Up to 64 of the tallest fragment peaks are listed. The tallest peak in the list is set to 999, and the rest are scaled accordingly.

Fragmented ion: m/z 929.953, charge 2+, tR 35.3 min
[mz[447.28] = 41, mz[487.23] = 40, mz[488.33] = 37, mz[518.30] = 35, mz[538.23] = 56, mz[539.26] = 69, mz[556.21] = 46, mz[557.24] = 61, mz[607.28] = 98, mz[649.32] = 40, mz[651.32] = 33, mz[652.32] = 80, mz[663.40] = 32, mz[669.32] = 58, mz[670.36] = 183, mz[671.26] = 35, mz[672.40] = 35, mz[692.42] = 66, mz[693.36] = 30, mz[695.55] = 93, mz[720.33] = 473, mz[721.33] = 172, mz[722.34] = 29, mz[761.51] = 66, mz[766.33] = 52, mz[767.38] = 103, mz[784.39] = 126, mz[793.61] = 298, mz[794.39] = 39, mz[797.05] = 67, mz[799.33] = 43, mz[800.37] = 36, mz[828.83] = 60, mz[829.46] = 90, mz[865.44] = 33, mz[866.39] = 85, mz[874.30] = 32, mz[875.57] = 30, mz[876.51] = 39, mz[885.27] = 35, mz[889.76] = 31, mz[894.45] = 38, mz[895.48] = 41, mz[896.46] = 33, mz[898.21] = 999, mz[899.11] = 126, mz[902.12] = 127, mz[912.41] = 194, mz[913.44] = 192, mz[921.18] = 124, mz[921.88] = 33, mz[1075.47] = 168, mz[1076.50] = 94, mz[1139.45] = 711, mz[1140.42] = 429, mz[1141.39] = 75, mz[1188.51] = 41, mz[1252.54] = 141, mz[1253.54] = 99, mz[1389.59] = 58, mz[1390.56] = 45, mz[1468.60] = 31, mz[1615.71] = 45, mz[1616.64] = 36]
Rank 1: AMAPVHLPLSC(+57.02)YQM(+15.99)PK (prob. 99%)
Modified residues: carbamidomethylation on C11 and oxidation on M14; Calculated monoisotopic mass: 1857.8940 Da; Share of listed intensity explained: 48%; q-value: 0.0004; Measured neutral mass: 1857.891 Da
Labelled peaks:
- 607.28: b6
- 692.42: a7
- 695.55: y11^2+
- 720.33: b7
- 721.33: b7 isotope
- 784.39: y13-H2O^2+
- 793.61: y13^2+
- 799.33: b8-H2O
- 828.83: y14^2+
- 894.45: y15^2+
- 912.41: b9-H2O or y7-NH3
- 921.18: precursor-H2O^2+
- 1139.45: y9
- 1140.42: y9 isotope
- 1252.54: y10
- 1253.54: y10 isotope
- 1389.59: y11
- 1390.56: y11 isotope
- 1468.60: b13
- 1615.71: b14
- 1616.64: b14 isotope

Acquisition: Sample conditions: run type: standard; material: synthetic tryptic peptide pool. Tandem mass spectra were obtained on Orbitrap Fusion ETD by means of CID fragmentation. Fragment m/z values are accurate only to about 0.5. Origin: chemical peptide synthesis.